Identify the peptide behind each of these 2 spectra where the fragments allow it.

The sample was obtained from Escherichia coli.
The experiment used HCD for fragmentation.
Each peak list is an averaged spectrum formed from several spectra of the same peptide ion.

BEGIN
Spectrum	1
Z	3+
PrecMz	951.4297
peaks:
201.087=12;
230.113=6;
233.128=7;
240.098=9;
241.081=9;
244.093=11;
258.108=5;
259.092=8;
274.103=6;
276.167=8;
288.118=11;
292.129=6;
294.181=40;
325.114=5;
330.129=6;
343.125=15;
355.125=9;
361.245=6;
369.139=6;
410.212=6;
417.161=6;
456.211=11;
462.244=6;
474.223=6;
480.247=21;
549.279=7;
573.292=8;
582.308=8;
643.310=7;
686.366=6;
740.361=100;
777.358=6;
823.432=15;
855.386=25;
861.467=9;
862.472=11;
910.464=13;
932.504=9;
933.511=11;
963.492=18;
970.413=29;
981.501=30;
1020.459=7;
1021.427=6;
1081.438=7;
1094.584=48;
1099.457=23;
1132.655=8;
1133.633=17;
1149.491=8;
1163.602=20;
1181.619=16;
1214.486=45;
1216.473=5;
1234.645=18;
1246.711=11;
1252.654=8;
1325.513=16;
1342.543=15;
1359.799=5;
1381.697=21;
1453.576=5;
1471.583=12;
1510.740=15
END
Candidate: DASSIVLHSALSAEEQDEDDPYADFK (confidence 50%) or DASSIVLHSALSAEEQN(deam)EDDPYADFK (confidence 35%) or anything else (confidence 15%)
Annotation under the best match: 294.18 y2, 480.25 y4, 643.31 y5, 740.36 y6, 855.39 y7, 970.41 y8, 1099.46 y9, 1214.49 y10, 1342.54 y11, 1471.58 y12, 274.10 b3, 474.22 b5, 573.29 b6, 686.37 b7, 823.43 b8, 910.46 b9, 981.50 b10, 1094.58 b11, 1181.62 b12, 1252.65 b13, 1381.70 b14, 1510.74 b15, 276.17 y2-18, 1081.44 y9-18, 1325.51 y11-17, 1453.58 y12-18, 343.13 b4-18, 456.21 b5-18, 963.49 b10-18, 1163.60 b12-18, 582.31 b12-18(2+), 1234.65 b13-18, 201.09 internal AE, 230.11 internal EQ-28, 240.10 internal EQ-18, 241.08 internal EE-18, 244.09 internal QD, 258.11 internal EQ, 259.09 internal EE, 288.12 internal SAE, 330.13 internal AEE, 417.16 internal SAEE

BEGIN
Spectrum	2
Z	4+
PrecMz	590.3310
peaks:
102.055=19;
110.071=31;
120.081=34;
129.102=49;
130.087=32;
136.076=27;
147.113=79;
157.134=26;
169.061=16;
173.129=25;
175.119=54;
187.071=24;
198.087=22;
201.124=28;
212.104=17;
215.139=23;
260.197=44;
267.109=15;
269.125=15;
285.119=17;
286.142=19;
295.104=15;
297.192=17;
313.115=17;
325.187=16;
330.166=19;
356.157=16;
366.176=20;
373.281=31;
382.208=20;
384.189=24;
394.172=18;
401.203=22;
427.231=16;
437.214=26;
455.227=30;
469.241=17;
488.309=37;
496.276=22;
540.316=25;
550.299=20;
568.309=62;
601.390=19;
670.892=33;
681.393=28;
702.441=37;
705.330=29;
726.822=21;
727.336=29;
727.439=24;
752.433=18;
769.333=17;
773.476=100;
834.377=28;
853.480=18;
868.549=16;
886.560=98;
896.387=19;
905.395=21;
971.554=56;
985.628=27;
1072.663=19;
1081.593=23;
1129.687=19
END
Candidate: M(ox)ALIVDPMLATGGSVIATIDLLK (confidence 70%) or MALIVDPM(ox)LATGGSVIATIDLLK (confidence 25%)
The fragments leave the site open.
Annotation under the best match: 147.11 y1, 260.20 y2, 373.28 y3, 488.31 y4, 601.39 y5, 702.44 y6, 773.48 y7, 886.56 y8, 985.63 y9, 1072.66 y10, 1129.69 y11, 129.10 y1-18, 130.09 y1-17, 868.55 y8-18, 670.89 y14-18(2+), 727.44 y15-18(2+), 330.17 internal TID, 401.20 internal ATID